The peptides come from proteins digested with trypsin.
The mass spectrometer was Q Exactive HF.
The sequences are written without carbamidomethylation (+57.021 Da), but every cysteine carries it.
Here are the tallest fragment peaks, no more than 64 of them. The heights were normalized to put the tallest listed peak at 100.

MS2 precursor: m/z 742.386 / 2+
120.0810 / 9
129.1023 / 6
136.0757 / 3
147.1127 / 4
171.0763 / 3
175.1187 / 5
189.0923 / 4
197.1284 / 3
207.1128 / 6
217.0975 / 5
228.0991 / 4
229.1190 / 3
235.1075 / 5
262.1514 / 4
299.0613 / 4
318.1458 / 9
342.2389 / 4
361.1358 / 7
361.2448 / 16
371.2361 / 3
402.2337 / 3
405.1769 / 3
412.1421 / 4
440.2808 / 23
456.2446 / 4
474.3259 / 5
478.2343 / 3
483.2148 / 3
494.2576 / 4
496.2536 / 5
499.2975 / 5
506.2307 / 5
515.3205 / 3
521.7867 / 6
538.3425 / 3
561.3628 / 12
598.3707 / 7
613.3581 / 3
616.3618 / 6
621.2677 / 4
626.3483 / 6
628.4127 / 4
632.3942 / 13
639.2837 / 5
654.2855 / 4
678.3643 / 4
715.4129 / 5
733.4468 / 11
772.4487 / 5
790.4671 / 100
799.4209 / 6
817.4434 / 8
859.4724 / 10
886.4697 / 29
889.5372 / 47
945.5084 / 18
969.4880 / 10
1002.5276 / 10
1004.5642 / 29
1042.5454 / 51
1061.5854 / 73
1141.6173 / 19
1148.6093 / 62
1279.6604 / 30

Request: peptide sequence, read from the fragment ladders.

Precursor m/z 742.386 at 2+ works out to 1482.757 Da neutral mass.

Beginning at water plus a proton (19.018), read the y ions from the C-terminus:
y1 147.1127: +128.0949 = K
y3 361.2448: +214.1321 = a gap (could be L/I + T, in either order)
y4 474.3259: +113.0811 = L/I
y5 561.3628: +87.0369 = S
y6 632.3942: +71.0314 = A
y7 733.4468: +101.0526 = T
y8 790.4671: +57.0203 = G
y9 889.5372: +99.0701 = V
y10 1004.5642: +115.0270 = D
y11 1061.5854: +57.0212 = G
y12 1148.6093: +87.0239 = S
MH+ exceeds the last y ion by 335.16, corresponding to a gap that this step does not resolve

Result: [335.16 Da]SGDVGTASL[214.1321 Da]K, incomplete where a mass is shown. L = Leu or Ile.

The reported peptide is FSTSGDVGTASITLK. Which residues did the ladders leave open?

335.16: FST, 335.148 by calculation
214.1321: TL, 214.132 by calculation
Total: 1482.757 Da calculated, 1482.757 Da from the precursor.

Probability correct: 99%
Marked peaks:
ion	m/z
immonium F	120.0810
y1-H2O	129.1023
y1	147.1127
a2	207.1128
b2-H2O	217.0975
b2	235.1075
b3-H2O	318.1458
int. TSGD	361.1358
y3	361.2448
b4-H2O	405.1769
y4	474.3259
y5	561.3628
y6	632.3942
y7	733.4468
y8-H2O	772.4487
y8	790.4671
y9	889.5372
y10	1004.5642
y11	1061.5854
y12	1148.6093